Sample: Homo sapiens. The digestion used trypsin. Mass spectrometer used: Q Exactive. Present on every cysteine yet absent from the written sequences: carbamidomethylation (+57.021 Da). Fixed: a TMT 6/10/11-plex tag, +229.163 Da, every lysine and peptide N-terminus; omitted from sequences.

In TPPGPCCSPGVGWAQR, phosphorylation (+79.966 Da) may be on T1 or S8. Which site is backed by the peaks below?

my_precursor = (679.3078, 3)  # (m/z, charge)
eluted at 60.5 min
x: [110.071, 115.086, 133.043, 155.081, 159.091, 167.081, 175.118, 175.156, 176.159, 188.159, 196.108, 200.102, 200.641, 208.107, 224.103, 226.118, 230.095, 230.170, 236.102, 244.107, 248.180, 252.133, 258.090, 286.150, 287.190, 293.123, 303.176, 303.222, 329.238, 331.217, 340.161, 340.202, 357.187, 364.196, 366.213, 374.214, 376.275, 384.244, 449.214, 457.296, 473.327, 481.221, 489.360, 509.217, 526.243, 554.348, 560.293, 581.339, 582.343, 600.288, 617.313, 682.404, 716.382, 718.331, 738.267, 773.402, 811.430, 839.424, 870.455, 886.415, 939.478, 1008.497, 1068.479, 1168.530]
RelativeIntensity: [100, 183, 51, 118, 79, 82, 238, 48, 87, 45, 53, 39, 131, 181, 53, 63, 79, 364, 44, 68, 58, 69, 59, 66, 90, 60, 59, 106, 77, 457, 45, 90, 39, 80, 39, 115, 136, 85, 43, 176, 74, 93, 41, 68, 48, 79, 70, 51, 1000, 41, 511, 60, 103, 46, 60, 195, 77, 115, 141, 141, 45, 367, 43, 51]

Result: site S8, TPPGPCCS(+79.97)PGVGWAQR. Modification at S8 explains b1 at 331.217, b4 at 582.343 and b6 at 839.424; modification at T1 does not.

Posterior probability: 0.99
Ions assigned: 133.043 = imm(C(cam)), 155.081 = internal PG, 159.091 = imm(W), 175.118 = y1, 200.102 = internal AQ, 230.095 = internal PC-CO, 230.170 = tag ion, 244.107 = internal GW, 252.133 = internal PPG, 258.090 = internal PC, 286.150 = y2-NH3, 303.176 = y2, 303.222 = a1, 331.217 = b1, 357.187 = y3-NH3, 374.214 = y3, 509.217 = internal PPGPC, 554.348 = a4, 560.293 = y4, 582.343 = b4, 600.288 = y5-NH3, 617.313 = y5, 716.382 = y6, 773.402 = y7, 811.430 = a6, 839.424 = b6, 870.455 = y8, 939.478 = y9-H3PO4, 1068.479 = b8-H3PO4